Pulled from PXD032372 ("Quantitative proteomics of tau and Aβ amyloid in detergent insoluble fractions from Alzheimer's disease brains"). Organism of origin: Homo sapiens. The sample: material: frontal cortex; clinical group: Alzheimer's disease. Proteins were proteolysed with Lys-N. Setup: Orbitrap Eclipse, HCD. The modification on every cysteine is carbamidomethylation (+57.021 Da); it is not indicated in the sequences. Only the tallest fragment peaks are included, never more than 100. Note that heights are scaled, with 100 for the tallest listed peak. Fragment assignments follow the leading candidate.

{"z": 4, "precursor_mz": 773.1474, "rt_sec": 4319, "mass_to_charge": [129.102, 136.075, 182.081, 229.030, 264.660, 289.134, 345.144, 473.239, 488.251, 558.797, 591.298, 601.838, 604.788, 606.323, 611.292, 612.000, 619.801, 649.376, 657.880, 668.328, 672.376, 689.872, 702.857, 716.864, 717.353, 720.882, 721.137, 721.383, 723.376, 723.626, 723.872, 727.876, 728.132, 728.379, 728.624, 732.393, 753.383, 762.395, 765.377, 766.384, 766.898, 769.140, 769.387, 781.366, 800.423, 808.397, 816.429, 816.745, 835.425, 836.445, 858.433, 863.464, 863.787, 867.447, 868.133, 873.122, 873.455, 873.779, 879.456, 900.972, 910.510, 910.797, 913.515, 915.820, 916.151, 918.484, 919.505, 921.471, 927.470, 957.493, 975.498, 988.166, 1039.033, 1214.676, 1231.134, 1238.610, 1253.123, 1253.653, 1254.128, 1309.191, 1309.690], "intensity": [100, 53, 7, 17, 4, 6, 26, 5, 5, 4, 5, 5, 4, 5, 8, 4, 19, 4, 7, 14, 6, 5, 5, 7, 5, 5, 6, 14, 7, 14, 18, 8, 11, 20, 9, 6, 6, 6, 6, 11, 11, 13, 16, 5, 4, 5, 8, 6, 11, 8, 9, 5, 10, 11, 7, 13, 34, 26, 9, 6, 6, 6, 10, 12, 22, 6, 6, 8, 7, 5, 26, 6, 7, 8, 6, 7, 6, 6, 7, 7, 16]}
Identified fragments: 136.075 immonium Y; 182.081 y1; 289.134 b2; 345.144 y2; 473.239 y3; 591.298 b9^2+; 611.292 b10-NH3^2+; 619.801 b10^2+; 668.328 b11^2+; 716.864 b12^2+; 720.882 y12-NH3^2+; 766.384 b13^2+; 808.397 b14-NH3^2+; 816.429 b21^3+; 835.425 b22^3+; 858.433 b15-H2O^2+; 867.447 b15^2+; 873.122 b23^3+; 873.455 b23^3+ 13C; 915.820 b24^3+; 916.151 b24^3+ 13C; 1238.610 b10; 1309.191 b23^2+; 1309.690 b23^2+ 13C
Proposed sequence: KCDLHRLEEGPPVTTVLTREDGLKYY
Estimated probability: 0.90
Calculated monoisotopic mass: 3088.5652 Da | Share of listed intensity explained: 36% | Cleavages seen: 12 of 25 | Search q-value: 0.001 | Species: Homo sapiens | Neutral mass: 3088.560 Da | Termini: one end was not made by the enzyme | Stretches of unproven order: K1-C2, D3-E9, V16-D21